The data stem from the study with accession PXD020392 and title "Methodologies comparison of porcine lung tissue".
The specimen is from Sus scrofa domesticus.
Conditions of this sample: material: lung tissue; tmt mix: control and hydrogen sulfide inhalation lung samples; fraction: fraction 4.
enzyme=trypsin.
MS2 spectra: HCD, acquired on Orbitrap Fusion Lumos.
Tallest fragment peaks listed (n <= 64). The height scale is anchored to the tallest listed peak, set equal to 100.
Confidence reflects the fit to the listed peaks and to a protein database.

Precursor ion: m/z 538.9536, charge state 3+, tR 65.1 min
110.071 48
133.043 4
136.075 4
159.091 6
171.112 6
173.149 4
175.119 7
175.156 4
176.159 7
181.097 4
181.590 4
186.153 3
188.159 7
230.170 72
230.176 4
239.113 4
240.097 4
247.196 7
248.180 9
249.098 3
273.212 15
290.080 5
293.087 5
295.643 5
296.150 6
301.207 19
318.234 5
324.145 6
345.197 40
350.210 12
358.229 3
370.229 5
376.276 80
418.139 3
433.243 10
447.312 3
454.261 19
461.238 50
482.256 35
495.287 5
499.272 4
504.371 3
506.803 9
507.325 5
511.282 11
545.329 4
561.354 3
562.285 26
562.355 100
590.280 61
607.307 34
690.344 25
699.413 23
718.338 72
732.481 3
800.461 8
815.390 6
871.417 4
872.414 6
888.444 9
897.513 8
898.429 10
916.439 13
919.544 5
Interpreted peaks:
y1 +K[TMT6plex] 376.276
y2 +W 562.355
y3 +H 699.413
y3++ 350.210
y4 +T 800.461
y5 +P 897.513
b1 +[TMT6plex]-A 301.207
b2 +C[Carbamidomethyl] 461.238
b3 +E 590.280
b4 +Q 718.338
b5 +P 815.390
b6 +T 916.439
y2-NH3 545.329
b6-H2O 898.429
a1 273.212
a2 433.243
a3 562.285
a4 690.344
a6 888.444
internal-TH 239.113
internal-C[Carbamidomethyl]E 290.080
internal-HW-CO 296.150
internal-HW 324.145
internal-C[Carbamidomethyl]EQ 418.139
immonium H 110.071
immonium C(cam) 133.043
immonium W 159.091
whole tag 230.170
Top candidate: [TMT6plex]-AC[Carbamidomethyl]EQPTHWK[TMT6plex]
Estimated probability: 0.99
Modifications: a TMT 6/10/11-plex tag on the N-terminus, carbamidomethylation on C2 and a TMT 6/10/11-plex tag on K9 | Molecular formula: C66[13C]8H113N17[15N]2O19S | Calculated monoisotopic mass: 1613.8390 Da | Intensity explained: 71% | Cleavages seen: 8 of 8 | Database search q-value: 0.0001 | Residues the ladder does not order: none